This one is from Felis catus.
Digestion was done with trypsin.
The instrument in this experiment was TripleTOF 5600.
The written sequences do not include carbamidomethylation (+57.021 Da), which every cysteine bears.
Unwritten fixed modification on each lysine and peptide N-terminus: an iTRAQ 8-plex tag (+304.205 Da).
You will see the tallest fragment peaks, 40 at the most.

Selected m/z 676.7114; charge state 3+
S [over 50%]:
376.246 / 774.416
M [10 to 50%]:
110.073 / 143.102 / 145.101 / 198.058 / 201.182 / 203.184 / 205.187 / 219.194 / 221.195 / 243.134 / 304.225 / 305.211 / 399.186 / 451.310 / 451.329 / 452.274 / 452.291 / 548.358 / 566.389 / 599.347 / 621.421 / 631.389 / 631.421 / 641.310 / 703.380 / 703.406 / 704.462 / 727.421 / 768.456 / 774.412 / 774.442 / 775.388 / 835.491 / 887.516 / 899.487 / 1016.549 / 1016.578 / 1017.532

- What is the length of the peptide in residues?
  13 residues.

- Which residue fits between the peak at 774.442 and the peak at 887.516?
  Observed 113.074, residue mass 113.084, matched to leucine or isoleucine (L/I).

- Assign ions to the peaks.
  451.310 → y1 +K
621.421 → y3 +GL
768.456 → y4 +M[Oxidation]
899.487 → y5 +M
376.246 → b1 +A
703.380 → b4 +PTE
774.442 → b5 +A
887.516 → b6 +L
1016.549 → b7 +E
835.491 → y5-CH4SO
399.186 → int(PTEA)
641.310 → int(PTEALE)
305.211 → intact tag

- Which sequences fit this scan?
  APTEALEIMM[Oxidation]GLK (confidence 0.95)

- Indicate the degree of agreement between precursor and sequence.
  Theory gives m/z 676.7158; the error is then -6.5 ppm.